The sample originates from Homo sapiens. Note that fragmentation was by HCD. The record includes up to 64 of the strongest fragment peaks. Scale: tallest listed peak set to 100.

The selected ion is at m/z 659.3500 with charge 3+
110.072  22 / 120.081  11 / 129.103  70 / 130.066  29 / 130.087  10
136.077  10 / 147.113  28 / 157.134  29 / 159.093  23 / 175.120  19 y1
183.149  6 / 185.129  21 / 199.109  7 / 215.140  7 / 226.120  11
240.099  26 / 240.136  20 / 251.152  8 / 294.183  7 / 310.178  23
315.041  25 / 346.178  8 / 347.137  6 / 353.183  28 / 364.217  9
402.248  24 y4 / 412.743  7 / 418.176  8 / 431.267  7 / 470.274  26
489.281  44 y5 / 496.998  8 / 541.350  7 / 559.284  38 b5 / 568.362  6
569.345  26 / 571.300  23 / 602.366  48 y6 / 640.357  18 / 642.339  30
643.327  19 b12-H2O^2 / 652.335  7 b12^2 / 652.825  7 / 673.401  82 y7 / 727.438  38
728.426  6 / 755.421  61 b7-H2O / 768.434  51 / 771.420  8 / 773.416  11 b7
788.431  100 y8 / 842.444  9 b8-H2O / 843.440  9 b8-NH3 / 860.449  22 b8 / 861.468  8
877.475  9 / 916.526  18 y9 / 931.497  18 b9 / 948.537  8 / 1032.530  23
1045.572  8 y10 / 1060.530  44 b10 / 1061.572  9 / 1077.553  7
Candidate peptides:
1. SSRLDTLSAEKDALSGAVR (confidence 0.90)
Mods: none
Elemental formula: C81H142N26O31
Calculated mass: 1975.0334 Da
Precursor error: -2.7 ppm
Explained intensity: 43%
Bond coverage: 11 of 18
Protein: Huntingtin-interacting protein 1-related protein (HIP1R, O75146)
Protein positions: 546-564
Residues the ladder does not order: S1-D5, T6-L7, G16-V18